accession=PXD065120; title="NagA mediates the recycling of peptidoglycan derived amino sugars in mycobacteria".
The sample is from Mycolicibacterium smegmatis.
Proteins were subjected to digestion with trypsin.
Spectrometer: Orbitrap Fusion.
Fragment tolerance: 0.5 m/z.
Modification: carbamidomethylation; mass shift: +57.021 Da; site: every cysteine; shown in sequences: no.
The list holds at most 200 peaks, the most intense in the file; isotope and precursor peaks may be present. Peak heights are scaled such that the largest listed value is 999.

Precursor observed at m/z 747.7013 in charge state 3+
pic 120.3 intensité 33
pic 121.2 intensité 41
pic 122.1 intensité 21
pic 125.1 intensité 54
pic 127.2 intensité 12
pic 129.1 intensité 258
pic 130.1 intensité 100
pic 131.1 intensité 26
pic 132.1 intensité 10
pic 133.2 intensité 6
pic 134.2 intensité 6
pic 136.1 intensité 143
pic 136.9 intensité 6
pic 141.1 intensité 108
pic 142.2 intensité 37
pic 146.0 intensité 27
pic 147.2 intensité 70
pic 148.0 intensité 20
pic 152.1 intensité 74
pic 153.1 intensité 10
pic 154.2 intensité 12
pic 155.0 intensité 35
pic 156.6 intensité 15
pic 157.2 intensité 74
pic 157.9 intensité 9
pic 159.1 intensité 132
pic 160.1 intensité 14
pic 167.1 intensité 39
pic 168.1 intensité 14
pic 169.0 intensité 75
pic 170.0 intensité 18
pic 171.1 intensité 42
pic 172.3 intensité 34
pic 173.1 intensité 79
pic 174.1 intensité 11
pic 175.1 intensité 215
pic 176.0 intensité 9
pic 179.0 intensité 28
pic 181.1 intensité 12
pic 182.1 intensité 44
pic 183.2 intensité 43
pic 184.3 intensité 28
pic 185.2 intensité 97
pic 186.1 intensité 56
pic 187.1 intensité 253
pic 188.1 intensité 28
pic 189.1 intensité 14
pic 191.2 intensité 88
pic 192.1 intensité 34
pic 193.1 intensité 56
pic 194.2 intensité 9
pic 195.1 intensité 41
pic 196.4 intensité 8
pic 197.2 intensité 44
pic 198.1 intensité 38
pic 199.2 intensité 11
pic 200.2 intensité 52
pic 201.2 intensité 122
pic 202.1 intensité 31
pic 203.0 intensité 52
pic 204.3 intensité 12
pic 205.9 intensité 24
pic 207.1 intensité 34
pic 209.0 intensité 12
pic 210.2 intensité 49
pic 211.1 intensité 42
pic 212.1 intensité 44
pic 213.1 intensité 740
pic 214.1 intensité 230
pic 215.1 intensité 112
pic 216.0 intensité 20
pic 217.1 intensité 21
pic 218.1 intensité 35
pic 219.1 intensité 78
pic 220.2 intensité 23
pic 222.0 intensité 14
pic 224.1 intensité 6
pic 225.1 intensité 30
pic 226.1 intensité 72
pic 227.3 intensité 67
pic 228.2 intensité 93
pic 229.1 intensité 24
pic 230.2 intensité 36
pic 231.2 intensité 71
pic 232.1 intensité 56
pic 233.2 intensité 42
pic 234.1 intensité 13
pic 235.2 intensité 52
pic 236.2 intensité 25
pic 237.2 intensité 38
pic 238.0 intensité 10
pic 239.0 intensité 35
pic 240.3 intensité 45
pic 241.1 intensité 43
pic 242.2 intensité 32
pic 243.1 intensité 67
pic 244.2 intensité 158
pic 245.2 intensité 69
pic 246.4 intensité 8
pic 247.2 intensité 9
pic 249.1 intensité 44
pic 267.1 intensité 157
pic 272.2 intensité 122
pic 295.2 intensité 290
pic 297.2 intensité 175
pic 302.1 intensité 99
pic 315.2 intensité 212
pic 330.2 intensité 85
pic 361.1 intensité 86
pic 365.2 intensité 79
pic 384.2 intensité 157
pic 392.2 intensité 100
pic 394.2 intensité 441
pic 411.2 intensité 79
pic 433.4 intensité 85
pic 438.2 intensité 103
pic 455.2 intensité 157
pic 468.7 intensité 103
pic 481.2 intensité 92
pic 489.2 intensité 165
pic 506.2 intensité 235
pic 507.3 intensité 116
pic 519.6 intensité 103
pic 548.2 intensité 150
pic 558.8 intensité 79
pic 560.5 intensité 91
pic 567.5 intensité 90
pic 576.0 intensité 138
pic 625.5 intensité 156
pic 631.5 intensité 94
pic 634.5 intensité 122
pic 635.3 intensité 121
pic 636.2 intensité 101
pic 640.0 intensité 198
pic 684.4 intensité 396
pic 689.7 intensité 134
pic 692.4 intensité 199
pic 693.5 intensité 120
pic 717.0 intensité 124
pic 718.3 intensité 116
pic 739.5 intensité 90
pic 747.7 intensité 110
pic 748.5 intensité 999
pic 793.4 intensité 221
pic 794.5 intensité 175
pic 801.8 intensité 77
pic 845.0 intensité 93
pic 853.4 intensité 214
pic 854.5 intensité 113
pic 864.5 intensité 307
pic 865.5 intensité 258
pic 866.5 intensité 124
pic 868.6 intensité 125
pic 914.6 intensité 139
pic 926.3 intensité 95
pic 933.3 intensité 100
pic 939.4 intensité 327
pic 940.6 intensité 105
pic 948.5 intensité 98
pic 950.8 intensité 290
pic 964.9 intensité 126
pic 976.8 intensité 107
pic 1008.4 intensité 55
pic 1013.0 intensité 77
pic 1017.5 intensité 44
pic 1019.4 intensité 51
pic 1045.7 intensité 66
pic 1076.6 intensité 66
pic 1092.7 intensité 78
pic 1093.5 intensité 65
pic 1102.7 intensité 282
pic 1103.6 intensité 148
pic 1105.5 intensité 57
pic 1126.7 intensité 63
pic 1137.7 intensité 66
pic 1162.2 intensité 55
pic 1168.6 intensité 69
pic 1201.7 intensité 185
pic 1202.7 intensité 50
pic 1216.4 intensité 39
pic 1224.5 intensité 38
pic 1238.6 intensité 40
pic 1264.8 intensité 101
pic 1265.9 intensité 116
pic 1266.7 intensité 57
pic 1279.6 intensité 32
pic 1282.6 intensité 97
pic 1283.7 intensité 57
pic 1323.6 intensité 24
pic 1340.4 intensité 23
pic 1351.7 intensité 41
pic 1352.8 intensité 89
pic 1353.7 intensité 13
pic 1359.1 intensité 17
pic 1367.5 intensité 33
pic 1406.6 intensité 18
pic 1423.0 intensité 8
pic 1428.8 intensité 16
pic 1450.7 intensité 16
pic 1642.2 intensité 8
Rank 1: ADGVATTHHSGDEVATGYALLR
Estimated confidence: 0.98
Molecular formula: C95H149N29O34 | Intensity explained: 17% | Backbone bonds with an ion: 12 of 21 | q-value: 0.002 | From protein: Pyridoxamine 5'-phosphate oxidase family protein (MSMEG_6526, A0R6F1) | Taxon: Mycolicibacterium smegmatis
Ion assignments:
  175.1 y(1)+
  201.2 y(3)++
  692.4 y(6)+
  793.4 y(7)+
  864.5 y(8)+
  1092.7 y(10)+
  1264.8 y(12)+
  1351.7 y(13)+
  914.6 y(17)++
  187.1 b(2)+
  244.2 b(3)+
  489.2 b(10)++
  640.0 b(13)++
  226.1 b(3)-H2O+
  159.1 a(2)+
  315.2 a(4)+
  384.2 y(3)-NH3+ or b(12)+++
  689.7 b(14)++ or b(21)+++
  136.1 imm. Y
  1093.5 y(10)+ 13C